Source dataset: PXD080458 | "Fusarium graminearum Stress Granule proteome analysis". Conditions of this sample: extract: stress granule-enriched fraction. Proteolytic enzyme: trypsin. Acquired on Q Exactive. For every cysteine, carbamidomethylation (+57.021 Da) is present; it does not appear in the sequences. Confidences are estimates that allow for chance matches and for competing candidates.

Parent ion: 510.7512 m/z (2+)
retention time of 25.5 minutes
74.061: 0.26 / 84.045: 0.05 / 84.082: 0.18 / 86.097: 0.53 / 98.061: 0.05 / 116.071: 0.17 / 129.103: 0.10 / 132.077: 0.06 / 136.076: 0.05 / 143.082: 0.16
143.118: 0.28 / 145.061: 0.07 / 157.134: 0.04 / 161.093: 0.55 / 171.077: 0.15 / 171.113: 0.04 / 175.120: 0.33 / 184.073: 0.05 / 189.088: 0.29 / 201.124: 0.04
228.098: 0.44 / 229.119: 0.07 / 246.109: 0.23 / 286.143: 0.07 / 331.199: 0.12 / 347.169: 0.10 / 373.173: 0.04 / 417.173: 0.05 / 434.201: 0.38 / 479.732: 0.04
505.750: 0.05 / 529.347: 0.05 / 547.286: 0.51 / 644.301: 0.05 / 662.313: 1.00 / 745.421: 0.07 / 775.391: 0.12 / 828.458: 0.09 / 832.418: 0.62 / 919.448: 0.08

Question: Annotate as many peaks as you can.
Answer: y1 +R (175.120) | y3 +GD (347.169) | y4 +S (434.201) | y5 +L (547.286) | y6 +D (662.313) | y7 +I (775.391) | y8 +G (832.418) | y9 +S (919.448) | b2 +TS (189.088) | b3 +G (246.109) | y4-NH3 (417.173) | y6-H2O (644.301) | b2-H2O (171.077) | b3-H2O (228.098) | a1 (74.061) | a2 (161.093) | int(GI-CO) (143.118) | int(SG) (145.061) | int(GI) (171.113) | int(LS) (201.124) | int(ID) (229.119) | int(GID) (286.143) | int(SGID) (373.173) | imm L/I (86.097)

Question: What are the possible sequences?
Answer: TSGIDLSGDR [99%]

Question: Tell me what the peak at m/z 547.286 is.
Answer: It is y5 at m/z 547.286: the last 5 residues (LSGDR), charge 1+.